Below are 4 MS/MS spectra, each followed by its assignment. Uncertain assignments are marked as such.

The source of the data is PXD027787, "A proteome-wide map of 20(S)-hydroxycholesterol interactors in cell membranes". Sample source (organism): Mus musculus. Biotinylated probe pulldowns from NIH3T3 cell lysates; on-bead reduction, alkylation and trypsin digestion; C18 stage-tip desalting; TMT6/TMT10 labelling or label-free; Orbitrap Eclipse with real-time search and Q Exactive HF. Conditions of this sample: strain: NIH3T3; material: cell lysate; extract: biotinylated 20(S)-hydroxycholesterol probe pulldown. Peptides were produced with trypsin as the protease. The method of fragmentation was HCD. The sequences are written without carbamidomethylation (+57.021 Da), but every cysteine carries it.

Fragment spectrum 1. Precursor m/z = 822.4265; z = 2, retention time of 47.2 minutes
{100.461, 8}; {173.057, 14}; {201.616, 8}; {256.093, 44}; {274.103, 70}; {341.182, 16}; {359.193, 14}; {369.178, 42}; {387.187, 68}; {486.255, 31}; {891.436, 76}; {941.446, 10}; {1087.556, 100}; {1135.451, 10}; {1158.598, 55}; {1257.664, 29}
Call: (+43.01)-ETIVAPVPFDFTHK (weak)
Labelled peaks: 173.06 [b1]; 256.09 [b2-H2O]; 274.10 [b2]; 359.19 [a3]; 369.18 [b3-H2O]; 387.19 [b3]; 486.26 [b4]; 891.44 [y7]; 1087.56 [y9]; 1158.60 [y10]; 1257.66 [y11]

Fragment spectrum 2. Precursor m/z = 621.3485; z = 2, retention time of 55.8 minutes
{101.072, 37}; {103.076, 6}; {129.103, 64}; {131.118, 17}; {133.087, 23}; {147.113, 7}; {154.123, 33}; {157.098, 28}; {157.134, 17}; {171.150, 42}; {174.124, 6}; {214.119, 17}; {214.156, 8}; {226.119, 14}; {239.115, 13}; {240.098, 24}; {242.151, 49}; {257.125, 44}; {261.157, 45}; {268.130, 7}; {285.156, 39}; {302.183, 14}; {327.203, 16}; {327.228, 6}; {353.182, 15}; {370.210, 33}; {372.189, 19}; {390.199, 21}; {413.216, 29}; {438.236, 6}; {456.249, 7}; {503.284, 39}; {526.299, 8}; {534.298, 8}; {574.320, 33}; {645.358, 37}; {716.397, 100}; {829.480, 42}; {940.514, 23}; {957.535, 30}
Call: (+43.01)-LQQIAAALENK (strong)
Elemental formula: C53H92N16O18
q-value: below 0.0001
Labelled peaks: 101.07 [imm Q]; 129.10 [a1]; 147.11 [y1]; 157.10 [b1]; 214.12 [int AAA]; 214.16 [int QI-CO]; 242.15 [int QI]; 257.13 [int QQ]; 261.16 [y2]; 268.13 [b2-NH3]; 285.16 [b2]; 327.20 [int IAAA]; 370.21 [int QQI]; 372.19 [y3-H2O]; 390.20 [y3]; 413.22 [b3]; 503.28 [y4]; 526.30 [b4]; 534.30 [y10-H2O^2]; 574.32 [y5]; 645.36 [y6]; 716.40 [y7]; 829.48 [y8]; 940.51 [y9-NH3]; 957.54 [y9]

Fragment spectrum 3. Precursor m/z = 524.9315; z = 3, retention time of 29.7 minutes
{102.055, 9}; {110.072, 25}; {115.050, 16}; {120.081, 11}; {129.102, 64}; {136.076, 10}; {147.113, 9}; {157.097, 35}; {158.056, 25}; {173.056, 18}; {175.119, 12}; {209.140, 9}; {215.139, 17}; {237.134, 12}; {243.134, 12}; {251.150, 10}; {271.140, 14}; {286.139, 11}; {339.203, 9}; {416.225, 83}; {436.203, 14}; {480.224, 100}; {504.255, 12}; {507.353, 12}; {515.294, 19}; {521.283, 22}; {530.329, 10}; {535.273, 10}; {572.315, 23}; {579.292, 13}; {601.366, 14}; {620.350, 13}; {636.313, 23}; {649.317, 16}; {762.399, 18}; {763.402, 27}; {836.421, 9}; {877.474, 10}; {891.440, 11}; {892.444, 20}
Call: (+43.01)-NLLHVTDTGVGM(+15.99)TR (strong)
Elemental formula: C64H109N21O23S
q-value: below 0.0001
Species: Mus musculus
Labelled peaks: 110.07 [imm H]; 158.06 [b1]; 175.12 [y1]; 271.14 [b2]; 416.23 [y4-CH4SO]; 480.22 [y4]; 504.26 [b4-NH3]; 515.29 [y5-CH4SO]; 521.28 [b4]; 572.32 [y6-CH4SO]; 579.29 [y5]; 620.35 [b5]; 636.31 [y6]; 649.32 [b12^2]; 836.42 [b7]

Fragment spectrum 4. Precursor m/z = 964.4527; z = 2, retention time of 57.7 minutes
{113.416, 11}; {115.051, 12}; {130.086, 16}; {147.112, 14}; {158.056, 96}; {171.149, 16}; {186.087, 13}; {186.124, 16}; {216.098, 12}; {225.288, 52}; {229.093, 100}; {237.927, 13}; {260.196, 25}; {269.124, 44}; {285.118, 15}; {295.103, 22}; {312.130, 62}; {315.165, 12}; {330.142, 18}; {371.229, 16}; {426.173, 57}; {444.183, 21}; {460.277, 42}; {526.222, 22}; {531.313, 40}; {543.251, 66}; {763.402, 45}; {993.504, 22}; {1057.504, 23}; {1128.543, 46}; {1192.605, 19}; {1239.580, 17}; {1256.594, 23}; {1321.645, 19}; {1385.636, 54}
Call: (+43.01)-NATNVEQAFM(+15.99)TMAAEIK (strong)
Elemental formula: C80H130N22O29S2
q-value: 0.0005
Species: Mus musculus
Labelled peaks: 130.09 [y1-NH3]; 147.11 [y1]; 158.06 [b1]; 216.10 [int TN]; 229.09 [b2]; 260.20 [y2]; 312.13 [b3-H2O]; 315.17 [int TNV]; 330.14 [b3]; 371.23 [y3-H2O]; 426.17 [b4-H2O]; 444.18 [b4]; 460.28 [y4]; 526.22 [b5-NH3]; 531.31 [y5]; 543.25 [b5]; 763.40 [y7]; 993.50 [y9-CH4SO]; 1057.50 [y9]; 1128.54 [y10]; 1192.61 [y11-CH4SO]; 1239.58 [y11-NH3]; 1256.59 [y11]; 1321.65 [y12-CH4SO]; 1385.64 [y12]